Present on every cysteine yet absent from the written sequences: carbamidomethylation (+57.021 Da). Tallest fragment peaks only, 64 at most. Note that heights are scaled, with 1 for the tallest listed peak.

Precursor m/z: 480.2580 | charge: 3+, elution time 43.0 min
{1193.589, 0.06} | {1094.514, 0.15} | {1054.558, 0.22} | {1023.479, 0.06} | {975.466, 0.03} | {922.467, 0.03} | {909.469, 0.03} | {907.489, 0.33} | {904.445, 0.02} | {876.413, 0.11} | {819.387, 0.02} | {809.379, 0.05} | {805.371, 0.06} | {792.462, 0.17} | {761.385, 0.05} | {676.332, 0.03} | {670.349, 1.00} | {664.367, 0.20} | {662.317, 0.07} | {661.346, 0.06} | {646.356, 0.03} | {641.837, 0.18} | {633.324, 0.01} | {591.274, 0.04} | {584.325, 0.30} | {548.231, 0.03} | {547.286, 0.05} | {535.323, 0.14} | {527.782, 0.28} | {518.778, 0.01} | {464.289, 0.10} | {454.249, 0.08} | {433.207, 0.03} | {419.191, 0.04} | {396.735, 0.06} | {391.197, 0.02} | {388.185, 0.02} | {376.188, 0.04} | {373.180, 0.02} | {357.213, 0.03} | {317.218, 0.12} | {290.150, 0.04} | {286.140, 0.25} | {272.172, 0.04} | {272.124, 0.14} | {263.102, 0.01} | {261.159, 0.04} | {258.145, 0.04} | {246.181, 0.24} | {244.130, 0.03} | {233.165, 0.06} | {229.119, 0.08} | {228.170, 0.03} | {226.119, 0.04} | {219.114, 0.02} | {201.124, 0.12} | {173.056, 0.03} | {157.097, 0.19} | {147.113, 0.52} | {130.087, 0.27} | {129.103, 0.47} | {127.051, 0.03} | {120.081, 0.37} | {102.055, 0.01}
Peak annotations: y1 147.113 | y2 246.181 | y3 317.218 | y4 464.289 | y5 535.323 | y6 664.367 | y7 792.462 | y7 2+ 396.735 | y8 907.489 | y8 2+ 454.249 | y9 1054.558 | y9 2+ 527.782 | y10 2+ 584.325 | y11 2+ 641.837 | y12 2+ 670.349 | b2 157.097 | b3 272.124 | b8 904.445 | b11 1193.589 | y1-NH3 130.087 | y2-H2O 228.170 | y6-H2O 646.356 | y9-H2O 2+ 518.778 | y11-NH3 2+ 633.324 | y12-H2O 2+ 661.346 | a2 129.103 | a3 244.130 | int GD 173.056 | int DL-CO 201.124 | int AF 219.114 | int DL 229.119 | int LF-CO 233.165 | int KE 258.145 | int LF 261.159 | int FD 263.102 | int GDL 286.140 | int AFA 290.150 | int DLF 376.188 | int FDK 391.197 | int EAFA 419.191 | int GDLF 433.207 | immonium E 102.055 | immonium F 120.081
Best match: VGDLFDKEAFAVK, very strong
PTMs: none
Monoisotopic mass: 1437.7504 Da
Intensity explained: 87%
Cleavages seen: 12 of 12
Organism: Photorhabdus laumondii
Neutral mass: 1437.752 Da
Residues the ladder does not order: none

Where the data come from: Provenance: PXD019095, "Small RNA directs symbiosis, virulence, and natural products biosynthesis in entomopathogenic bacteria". Derived from Photorhabdus laumondii. Cleaved with trypsin. Acquisition instrument: Q Exactive.